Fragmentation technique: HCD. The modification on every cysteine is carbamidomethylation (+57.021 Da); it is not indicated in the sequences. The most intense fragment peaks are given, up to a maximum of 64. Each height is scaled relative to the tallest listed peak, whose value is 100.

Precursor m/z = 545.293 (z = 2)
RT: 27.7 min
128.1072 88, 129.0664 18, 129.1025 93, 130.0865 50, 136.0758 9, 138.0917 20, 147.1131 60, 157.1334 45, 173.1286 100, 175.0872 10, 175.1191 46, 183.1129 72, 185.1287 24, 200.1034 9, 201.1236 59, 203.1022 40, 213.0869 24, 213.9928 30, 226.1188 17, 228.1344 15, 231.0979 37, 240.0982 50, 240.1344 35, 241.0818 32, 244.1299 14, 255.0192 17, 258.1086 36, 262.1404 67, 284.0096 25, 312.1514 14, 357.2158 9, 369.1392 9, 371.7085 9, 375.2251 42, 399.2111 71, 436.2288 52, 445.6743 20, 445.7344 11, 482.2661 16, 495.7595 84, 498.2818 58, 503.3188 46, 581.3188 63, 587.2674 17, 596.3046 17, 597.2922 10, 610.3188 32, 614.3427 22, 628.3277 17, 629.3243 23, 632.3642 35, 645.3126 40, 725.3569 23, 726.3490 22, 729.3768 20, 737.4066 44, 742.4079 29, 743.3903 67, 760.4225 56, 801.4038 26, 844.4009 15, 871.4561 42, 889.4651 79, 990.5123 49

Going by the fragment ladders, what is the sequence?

From precursor m/z 545.293 and charge 2+, the neutral mass comes to 1088.571 Da.

For the y series, read from the C-terminus and start from water plus a proton (19.018):
y1 147.1131: +128.0953 = K
y2 262.1404: +115.0273 = D
y3 375.2251: +113.0847 = L/I
y4 503.3188: +128.0937 = K
y5 632.3642: +129.0454 = E
y6 760.4225: +128.0583 = Q
y7 889.4651: +129.0426 = E
y8 990.5123: +101.0472 = T
From the end of the y ladder to the whole peptide (MH+): 99.07 = V

b ladder from the N-terminus, baseline proton = 1.007:
b2 201.1236: +200.1163 = a gap that could be L/I + S, or T + V
b 587.2674: +386.1438 = a stretch that the mass alone does not identify

The matching sequence is VTEQEKIDK, which has a calculated mass of 1088.571 Da. Caveat: nothing in these steps tells L from I.

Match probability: 0.99
Assignments:
147.1131 → y1
262.1404 → y2
375.2251 → y3
503.3188 → y4
632.3642 → y5
760.4225 → y6
889.4651 → y7
990.5123 → y8
495.7595 → y8^2
201.1236 → b2
587.2674 → b5
129.1025 → y1-H2O
130.0865 → y1-NH3
244.1299 → y2-H2O
357.2158 → y3-H2O
742.4079 → y6-H2O
743.3903 → y6-NH3
371.7085 → y6-H2O^2
871.4561 → y7-H2O
436.2288 → y7-H2O^2
183.1129 → b2-H2O
173.1286 → a2
203.1022 → internal TE-CO
213.0869 → internal TE-H2O
231.0979 → internal TE
240.0982 → internal EQ-H2O
258.1086 → internal EQ